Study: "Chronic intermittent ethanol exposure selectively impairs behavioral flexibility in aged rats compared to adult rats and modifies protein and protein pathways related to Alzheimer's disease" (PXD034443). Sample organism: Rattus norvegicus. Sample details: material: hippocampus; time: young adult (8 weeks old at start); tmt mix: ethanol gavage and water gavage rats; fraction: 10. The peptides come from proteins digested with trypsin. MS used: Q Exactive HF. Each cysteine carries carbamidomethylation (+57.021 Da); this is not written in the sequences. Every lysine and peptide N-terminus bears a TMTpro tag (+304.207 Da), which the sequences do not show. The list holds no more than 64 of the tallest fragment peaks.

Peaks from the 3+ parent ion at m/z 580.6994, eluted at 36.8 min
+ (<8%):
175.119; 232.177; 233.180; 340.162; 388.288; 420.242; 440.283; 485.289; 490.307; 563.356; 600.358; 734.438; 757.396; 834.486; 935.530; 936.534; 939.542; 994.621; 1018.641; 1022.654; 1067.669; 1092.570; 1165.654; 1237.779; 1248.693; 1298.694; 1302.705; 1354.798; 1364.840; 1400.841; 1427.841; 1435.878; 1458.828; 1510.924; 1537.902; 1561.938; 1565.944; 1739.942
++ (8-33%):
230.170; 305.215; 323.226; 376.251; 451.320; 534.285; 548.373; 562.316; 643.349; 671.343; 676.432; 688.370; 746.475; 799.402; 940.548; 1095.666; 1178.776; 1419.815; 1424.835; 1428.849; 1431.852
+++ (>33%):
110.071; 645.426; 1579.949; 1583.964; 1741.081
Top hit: AAN[Deamidated]KTPPK
How sure: very strong
PTMs: deamidation on N3
Molecular formula: C60[13C]21H137N13[15N]6O21
Calculated mass: 1739.0763 Da
Matched intensity: 21%
Protein: Tubulin polymerization-promoting protein (Tppp, D3ZQL7)
Location: 11-18
Peak identities:
305.215  tag ion
376.251  b1
451.320  y1
548.373  y2
562.316  b3
645.426  y3
746.475  y4
994.621  b4
1067.669  a5
1095.666  b5
1178.776  y5
1364.840  y7